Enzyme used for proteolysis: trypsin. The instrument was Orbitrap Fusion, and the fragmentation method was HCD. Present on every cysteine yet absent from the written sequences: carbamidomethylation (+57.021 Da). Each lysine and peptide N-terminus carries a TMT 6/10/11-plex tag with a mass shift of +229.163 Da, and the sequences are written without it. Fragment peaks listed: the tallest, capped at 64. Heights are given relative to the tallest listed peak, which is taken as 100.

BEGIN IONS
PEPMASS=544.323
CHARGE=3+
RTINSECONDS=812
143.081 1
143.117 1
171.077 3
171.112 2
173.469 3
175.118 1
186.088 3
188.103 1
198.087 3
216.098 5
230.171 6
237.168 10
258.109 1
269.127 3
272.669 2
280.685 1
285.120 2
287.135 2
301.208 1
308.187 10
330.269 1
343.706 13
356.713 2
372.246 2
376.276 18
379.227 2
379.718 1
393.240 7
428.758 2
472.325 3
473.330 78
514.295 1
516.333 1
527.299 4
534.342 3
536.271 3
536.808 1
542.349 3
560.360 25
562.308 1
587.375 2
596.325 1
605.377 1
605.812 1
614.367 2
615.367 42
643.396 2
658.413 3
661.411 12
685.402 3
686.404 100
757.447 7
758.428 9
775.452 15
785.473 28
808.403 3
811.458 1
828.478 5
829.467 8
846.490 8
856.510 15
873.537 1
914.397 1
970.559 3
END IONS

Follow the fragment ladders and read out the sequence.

The precursor ion at m/z 544.323 carries charge 3+, so its neutral mass is 1629.947 Da.

Take water plus a proton (19.018) as the start and read the y series from the C-terminus:
y1 376.276: +357.258 = K(+229.16)
y2 473.330: +97.054 = P
y3 560.360: +87.030 = S
y4 661.411: +101.051 = T
y5 775.452: +114.041 = N
y6 846.490: +71.038 = A
Final y -> MH+: 784.46 = residues left unassigned

The b ions, taken from the N-terminus, build up from a proton (1.007):
b1 301.208: +300.201 = A with the terminal +229.16
b2 372.246: +71.038 = A
b(n) 615.367: +243.121 = a gap that may be R + S (this step gives no order)
b(n) 686.404: +71.037 = A
b(n) 785.473: +99.069 = V
b(n) 856.510: +71.037 = A
b(n) 970.559: +114.049 = N

These steps get as far as AA[gap 243.121]AVANTSPK, leaving the gaps open.

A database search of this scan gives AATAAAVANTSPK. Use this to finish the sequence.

The gap of 243.121 is TAA, calculated 243.122.
Whole peptide: calculated 1629.946 Da, measured 1629.947.

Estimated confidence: very strong, 99%
Annotated peaks:
376.276	y1 +K
473.330	y2 +P
237.168	y2++
560.360	y3 +S
280.685	y3++
661.411	y4 +T
775.452	y5 +N
846.490	y6 +A
301.208	b1 +A
372.246	b2 +A
615.367	b5 +TAA
686.404	b6 +A
785.473	b7 +V
856.510	b8 +A
970.559	b9 +N
542.349	y3-H2O
643.396	y4-H2O
757.447	y5-H2O
758.428	y5-NH3
379.227	y5-H2O++
379.718	y5-NH3++
828.478	y6-H2O
829.467	y6-NH3
587.375	a5
658.413	a6
143.081	int AA
143.117	int AV-CO
171.112	int AV
186.088	int AN
188.103	int NT-CO
198.087	int NT-H2O
216.098	int NT
269.127	int ANT-H2O
287.135	int ANT
230.171	whole tag